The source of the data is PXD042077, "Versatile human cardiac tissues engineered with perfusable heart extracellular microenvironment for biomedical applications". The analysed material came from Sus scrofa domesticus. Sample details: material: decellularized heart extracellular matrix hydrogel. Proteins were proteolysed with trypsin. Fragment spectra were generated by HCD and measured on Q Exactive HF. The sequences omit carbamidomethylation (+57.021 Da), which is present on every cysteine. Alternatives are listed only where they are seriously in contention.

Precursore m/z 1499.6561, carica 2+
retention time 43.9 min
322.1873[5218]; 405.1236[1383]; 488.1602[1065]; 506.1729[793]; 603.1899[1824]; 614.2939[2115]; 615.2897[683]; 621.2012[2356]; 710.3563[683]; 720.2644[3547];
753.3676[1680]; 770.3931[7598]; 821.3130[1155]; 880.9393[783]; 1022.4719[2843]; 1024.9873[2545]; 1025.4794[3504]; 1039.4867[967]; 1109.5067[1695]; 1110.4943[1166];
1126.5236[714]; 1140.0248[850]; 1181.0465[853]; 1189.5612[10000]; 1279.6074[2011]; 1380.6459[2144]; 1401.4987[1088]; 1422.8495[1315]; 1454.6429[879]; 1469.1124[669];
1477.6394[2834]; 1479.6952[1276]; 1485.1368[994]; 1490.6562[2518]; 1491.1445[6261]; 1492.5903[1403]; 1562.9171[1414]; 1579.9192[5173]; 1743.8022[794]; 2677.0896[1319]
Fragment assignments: [(322.1873, "y2"), (614.2939, "y4"), (770.3931, "y5"), (1039.4867, "y8"), (1126.5236, "y9"), (880.9393, "y15++"), (1024.9873, "y17++"), (1140.0248, "y19++"), (1189.5612, "y20++"), (405.1236, "b3"), (506.1729, "b4"), (621.2012, "b5"), (720.2644, "b6"), (821.3130, "b7"), (1401.4987, "b11"), (2677.0896, "b23"), (753.3676, "y5-NH3"), (1022.4719, "y8-NH3"), (1109.5067, "y9-NH3"), (1279.6074, "y11-NH3"), (1380.6459, "y12-NH3"), (1479.6952, "y13-NH3"), (1743.8022, "y15-NH3"), (1181.0465, "y20-NH3++"), (488.1602, "b4-H2O"), (603.1899, "b5-H2O"), (1490.6562, "parent-H2O++"), (1491.1445, "parent-NH3++")]
Assignment: CN(-17.03)FTDVTECQYTVTGLSPGDRYEFR (leaning)